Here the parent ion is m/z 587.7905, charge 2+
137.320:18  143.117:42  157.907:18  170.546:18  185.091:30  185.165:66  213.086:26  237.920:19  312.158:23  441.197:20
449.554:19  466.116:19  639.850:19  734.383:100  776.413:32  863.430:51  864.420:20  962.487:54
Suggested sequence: DPVEPEVAYR (90%)
Mods: none
Calculated mass: 1173.5666 Da
Mass error: -0.1 ppm
Explained intensity: 51%
Bond coverage: 3 of 9
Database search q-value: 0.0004
Protein match: Glutamate decarboxylase (CPZ25_017700, A0A4P9CDW7)
Location: 37-46
Species: Eubacterium maltosivorans
Neutral mass: 1173.566 Da
Order not fixed by the main ion series: D1-P2, P5-R10
Ions assigned:
m/z 185.091: a2
m/z 213.086: b2
m/z 312.158: b3
m/z 441.197: b4
m/z 734.383: y6
m/z 863.430: y7
m/z 962.487: y8

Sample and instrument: Sample: Eubacterium maltosivorans. Eubacterium maltosivorans, a human gut bacterium, was grown on different quaternary amines (carnitine, choline, betaine) and a further condition to identify proteins such as trimethylamine methyltransferases and bacterial microcompartment proteins involved in their degradation. Each condition was done in two biological replicates and analysed by shotgun proteomics. Conditions of this sample: material: cells; medium: basal medium with 2.5 g/L peptone and 2.5 g/L yeast extract; treatment: betaine; dose: 20 mM; time: late exponential phase. Enzyme: trypsin. Tandem mass spectra were obtained on Orbitrap Exploris 480 by means of HCD fragmentation.